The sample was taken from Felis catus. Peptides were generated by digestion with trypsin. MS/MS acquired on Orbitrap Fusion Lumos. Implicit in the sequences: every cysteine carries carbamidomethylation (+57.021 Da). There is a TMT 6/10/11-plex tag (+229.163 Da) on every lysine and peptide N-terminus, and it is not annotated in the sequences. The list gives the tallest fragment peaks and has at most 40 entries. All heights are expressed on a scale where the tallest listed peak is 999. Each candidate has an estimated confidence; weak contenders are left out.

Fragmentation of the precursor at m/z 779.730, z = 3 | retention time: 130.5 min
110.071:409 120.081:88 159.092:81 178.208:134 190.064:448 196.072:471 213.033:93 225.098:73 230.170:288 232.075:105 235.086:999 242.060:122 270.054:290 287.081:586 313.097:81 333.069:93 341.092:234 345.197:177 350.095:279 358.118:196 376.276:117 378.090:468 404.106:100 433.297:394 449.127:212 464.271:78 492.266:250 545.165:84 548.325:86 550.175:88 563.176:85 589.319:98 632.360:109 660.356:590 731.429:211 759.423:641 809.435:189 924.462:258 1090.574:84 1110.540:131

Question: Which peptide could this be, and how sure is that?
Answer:
1) DFPAVPFSHWDFNDGK, probability 99%

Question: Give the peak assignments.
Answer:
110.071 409 Imm-H
120.081 88 Imm-F
159.092 81 Imm-W
178.208 134 unknown
190.064 448 unknown
196.072 471 unknown
213.033 93 unknown
225.098 73 unknown
230.170 288 whole tag
232.075 105 unknown
235.086 999 unknown
242.060 122 unknown
270.054 290 unknown
287.081 586 unknown
313.097 81 unknown
333.069 93 unknown
341.092 234 unknown
345.197 177 b1
350.095 279 unknown
358.118 196 unknown
376.276 117 y1
378.090 468 unknown
404.106 100 unknown
433.297 394 y2
449.127 212 unknown
464.271 78 a2
492.266 250 b2
545.165 84 unknown
548.325 86 y3
550.175 88 unknown
563.176 85 unknown
589.319 98 b3
632.360 109 a4
660.356 590 b4
731.429 211 a5
759.423 641 b5
809.435 189 y5
924.462 258 y6
1090.574 84 b8
1110.540 131 y7

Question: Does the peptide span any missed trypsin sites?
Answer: The peptide contains none.